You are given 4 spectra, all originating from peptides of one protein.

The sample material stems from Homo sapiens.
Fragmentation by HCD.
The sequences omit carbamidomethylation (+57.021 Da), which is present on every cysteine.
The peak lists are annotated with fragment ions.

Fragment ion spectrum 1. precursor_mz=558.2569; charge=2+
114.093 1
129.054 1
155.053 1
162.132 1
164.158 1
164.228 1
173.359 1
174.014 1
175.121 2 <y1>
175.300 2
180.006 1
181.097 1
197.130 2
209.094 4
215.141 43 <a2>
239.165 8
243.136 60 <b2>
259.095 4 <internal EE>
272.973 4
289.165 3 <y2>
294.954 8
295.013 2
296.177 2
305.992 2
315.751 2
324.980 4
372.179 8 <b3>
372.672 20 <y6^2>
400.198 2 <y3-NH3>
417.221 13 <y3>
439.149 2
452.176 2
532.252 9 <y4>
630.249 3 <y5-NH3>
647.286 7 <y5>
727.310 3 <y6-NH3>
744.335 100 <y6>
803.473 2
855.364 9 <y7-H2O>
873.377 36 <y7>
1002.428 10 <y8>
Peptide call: LEEPDDQNR [99%]

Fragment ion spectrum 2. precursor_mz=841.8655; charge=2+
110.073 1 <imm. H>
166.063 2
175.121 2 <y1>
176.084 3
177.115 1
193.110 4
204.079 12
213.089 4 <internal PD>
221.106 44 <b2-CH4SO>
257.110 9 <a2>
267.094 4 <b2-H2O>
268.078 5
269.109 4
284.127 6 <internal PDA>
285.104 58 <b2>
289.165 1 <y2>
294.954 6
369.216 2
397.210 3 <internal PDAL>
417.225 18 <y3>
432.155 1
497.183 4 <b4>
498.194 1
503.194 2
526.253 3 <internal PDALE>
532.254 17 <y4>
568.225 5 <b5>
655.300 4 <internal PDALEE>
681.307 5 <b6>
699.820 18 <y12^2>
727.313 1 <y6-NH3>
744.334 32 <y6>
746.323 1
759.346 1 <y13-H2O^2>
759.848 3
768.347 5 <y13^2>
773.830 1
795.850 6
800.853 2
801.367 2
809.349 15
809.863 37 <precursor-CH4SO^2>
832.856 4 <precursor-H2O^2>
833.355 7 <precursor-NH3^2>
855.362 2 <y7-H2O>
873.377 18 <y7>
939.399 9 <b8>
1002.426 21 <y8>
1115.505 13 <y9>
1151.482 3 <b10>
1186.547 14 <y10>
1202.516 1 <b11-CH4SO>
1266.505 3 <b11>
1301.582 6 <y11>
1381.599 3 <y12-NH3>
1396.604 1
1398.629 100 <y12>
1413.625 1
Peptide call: M[Oxidation]HPDALEEPDDQNR [99%]

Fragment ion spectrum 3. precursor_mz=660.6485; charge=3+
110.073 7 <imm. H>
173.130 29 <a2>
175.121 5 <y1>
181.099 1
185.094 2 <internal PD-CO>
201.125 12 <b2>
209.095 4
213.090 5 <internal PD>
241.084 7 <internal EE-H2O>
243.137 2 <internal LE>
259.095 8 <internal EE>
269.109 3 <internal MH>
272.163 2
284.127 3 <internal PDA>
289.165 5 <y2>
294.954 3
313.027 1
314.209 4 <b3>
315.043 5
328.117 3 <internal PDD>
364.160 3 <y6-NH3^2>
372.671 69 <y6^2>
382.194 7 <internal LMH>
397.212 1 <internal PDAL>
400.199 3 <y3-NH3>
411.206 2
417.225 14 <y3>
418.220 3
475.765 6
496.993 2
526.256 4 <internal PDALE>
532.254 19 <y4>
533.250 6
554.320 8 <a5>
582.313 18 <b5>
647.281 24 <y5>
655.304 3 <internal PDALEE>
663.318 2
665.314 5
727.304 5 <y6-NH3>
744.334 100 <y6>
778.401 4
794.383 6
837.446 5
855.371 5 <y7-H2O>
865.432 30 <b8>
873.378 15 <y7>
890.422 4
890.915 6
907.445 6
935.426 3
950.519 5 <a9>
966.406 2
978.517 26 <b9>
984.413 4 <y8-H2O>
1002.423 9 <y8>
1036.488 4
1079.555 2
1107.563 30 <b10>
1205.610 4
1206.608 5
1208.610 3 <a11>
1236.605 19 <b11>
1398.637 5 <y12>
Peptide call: SLLMHPDALEEPDDQNR [99%]

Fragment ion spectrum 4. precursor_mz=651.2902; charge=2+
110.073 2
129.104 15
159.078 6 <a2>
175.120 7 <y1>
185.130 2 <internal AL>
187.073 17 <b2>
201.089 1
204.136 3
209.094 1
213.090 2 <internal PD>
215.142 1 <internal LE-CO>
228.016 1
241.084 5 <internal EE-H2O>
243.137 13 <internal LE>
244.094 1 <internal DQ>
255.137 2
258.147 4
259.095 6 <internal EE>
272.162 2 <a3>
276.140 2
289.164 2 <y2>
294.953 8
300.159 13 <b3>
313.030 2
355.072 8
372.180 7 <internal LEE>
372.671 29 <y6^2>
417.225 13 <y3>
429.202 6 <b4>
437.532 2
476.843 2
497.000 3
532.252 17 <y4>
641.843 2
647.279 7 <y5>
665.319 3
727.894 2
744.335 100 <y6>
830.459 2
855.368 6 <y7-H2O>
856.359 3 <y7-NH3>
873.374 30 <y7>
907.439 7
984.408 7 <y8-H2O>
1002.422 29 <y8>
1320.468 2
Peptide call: DALEEPDDQNR [99%]

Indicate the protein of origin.
Low affinity immunoglobulin gamma Fc region receptor II-b (FCGR2B, P31994).

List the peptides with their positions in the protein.
SLLMHPDALEEPDDQNR (293-309), MHPDALEEPDDQNR (296-309), DALEEPDDQNR (299-309), LEEPDDQNR (301-309).

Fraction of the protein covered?
They cover 17 of 310 residues (5%).